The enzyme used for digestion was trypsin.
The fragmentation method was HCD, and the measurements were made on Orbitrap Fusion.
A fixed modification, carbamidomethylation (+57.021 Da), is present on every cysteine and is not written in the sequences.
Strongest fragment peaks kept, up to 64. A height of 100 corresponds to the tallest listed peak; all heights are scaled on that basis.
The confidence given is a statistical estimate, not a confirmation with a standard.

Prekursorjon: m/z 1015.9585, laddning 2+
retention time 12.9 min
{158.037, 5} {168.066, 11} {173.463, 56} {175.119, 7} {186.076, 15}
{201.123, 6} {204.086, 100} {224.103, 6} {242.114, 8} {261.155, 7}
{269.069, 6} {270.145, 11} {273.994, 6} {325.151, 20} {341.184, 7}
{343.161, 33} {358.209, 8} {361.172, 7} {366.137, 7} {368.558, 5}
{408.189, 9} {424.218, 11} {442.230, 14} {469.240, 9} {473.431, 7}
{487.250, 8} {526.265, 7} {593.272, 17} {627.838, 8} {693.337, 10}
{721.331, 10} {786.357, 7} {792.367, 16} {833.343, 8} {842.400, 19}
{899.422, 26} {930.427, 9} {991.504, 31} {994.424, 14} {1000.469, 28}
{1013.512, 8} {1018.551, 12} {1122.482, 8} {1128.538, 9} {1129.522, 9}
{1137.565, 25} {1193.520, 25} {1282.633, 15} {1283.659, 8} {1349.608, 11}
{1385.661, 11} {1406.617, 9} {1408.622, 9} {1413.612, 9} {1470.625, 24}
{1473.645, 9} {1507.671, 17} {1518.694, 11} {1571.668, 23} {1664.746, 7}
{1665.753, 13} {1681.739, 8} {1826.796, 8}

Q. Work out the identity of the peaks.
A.
261.16	y2
408.19	y3
593.27	y5
721.33	y6
792.37	y7
994.42	y9
1122.48	y10
1193.52	y11
1413.61	y13
1470.63	y14
1571.67	y15
361.17	b4
930.43	y9-CH4SO
1129.52	y11-CH4SO
1349.61	y13-CH4SO
1507.67	y15-CH4SO
242.11	b3-H2O
343.16	b4-H2O
442.23	b5-H2O

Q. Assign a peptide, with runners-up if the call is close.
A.
- ATSTVTGGYAQSDAQGQM[Oxidation]NK [almost certain]

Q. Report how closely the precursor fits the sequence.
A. The theoretical value, m/z 1015.9578, yields a relative error of +0.7 ppm.

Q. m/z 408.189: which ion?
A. It is y3 at m/z 408.189: the last 3 residues (MNK), charge 1+.

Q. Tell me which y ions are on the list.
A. y2, y3, y5, y6, y7, y9, y10, y11, y13, y14 and y15.